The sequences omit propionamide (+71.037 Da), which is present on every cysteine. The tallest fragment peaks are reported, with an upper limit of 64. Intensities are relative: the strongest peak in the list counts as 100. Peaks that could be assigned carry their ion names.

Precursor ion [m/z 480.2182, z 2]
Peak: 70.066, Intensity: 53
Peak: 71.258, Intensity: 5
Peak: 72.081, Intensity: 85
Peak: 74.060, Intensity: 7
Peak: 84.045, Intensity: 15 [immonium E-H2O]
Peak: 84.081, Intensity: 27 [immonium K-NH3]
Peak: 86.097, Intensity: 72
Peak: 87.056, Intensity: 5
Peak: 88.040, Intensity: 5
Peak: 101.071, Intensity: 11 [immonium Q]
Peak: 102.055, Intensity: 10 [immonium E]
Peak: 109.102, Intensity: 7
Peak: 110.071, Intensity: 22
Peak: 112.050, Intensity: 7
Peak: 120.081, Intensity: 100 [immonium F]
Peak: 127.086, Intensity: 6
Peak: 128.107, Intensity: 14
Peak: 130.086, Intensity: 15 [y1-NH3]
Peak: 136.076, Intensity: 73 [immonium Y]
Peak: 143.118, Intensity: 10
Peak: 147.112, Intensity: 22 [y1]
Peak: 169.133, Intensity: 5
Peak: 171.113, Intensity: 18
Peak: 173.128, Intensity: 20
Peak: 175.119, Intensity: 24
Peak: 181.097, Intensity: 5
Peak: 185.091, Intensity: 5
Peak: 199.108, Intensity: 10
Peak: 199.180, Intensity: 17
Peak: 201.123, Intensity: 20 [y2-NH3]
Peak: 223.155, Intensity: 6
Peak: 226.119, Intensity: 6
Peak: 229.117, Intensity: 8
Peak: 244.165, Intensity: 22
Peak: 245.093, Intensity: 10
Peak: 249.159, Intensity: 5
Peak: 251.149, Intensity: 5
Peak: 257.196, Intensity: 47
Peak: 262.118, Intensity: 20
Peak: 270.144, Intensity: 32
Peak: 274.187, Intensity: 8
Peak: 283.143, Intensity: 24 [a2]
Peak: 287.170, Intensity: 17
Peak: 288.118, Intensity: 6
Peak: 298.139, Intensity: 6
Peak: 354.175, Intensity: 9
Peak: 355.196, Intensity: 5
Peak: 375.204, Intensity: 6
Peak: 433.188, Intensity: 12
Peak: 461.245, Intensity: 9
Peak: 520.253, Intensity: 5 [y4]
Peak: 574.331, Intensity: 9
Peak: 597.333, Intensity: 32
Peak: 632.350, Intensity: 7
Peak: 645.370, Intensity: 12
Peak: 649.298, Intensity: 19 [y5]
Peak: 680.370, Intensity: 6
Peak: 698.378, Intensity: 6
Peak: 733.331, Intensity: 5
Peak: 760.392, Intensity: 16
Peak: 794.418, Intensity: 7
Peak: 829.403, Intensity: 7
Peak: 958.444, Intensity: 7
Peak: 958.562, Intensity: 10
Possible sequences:
1. YFECQAK (95%)
Theoretical neutral mass: 958.4219 Da
Explained intensity: 31%
Bond coverage: 3 of 6
Protein's organism: Homo sapiens
Likely co-fragmented peptide: VTDALNATR/2 at m/z 480.76, with 175.119 [y1]; 461.245 [y4]; 574.331 [y5]; 645.370 [y6]; 760.392 [y7]

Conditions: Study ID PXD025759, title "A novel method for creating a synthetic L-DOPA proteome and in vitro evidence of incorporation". The sample was prepared from Homo sapiens. Recorded for this sample: strain: SH-SY5Y; material: cell lysate tryptic digest (pooled, untreated cells); treatment: none (unconverted control digest); dose: none. Proteins were digested with trypsin. Instrument for these spectra: Q Exactive.